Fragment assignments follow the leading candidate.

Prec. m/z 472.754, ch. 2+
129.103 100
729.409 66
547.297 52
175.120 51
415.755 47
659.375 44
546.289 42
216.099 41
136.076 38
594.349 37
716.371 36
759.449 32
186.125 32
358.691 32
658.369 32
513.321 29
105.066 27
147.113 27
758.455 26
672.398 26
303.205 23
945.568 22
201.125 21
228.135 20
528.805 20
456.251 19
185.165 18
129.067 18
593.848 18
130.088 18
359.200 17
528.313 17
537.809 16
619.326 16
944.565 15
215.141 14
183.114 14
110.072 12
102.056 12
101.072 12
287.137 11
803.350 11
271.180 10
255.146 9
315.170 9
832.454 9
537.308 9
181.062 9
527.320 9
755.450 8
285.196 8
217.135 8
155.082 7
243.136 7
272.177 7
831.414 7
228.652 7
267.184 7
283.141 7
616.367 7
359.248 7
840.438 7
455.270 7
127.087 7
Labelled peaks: 175.120 (y1); 272.177 (y2); 658.369 (y5); 729.409 (y6); 216.099 (b2); 287.137 (b3); 255.146 (y2-NH3); 455.270 (y4-NH3); 228.135 (y4-NH3++); 840.438 (y7-NH3); 101.072 (immonium Q)
Proposed sequence: SQAWLSPR 95%
Modified residues: none
Cleavages seen: 4 of 7
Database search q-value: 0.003
From protein: NMT1/THI5 like protein (DEACI_2434, A0A8S0XBY2)
Location: 317-324
Taxon: Acididesulfobacillus acetoxydans
Stretches of unproven order: S1-Q2, W4-S6

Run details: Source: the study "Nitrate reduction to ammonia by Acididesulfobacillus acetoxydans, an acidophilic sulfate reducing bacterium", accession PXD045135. The sample comes from Acididesulfobacillus acetoxydans. Sample details: strain: DSM 29876; material: cells; medium: anoxic basal medium with glycerol and yeast extract; time: mid-exponential phase; treatment: sulfate as electron acceptor (20 mM sulfate). Digestion was done with trypsin. Precursors were fragmented using HCD; instrument: Orbitrap Exploris 480.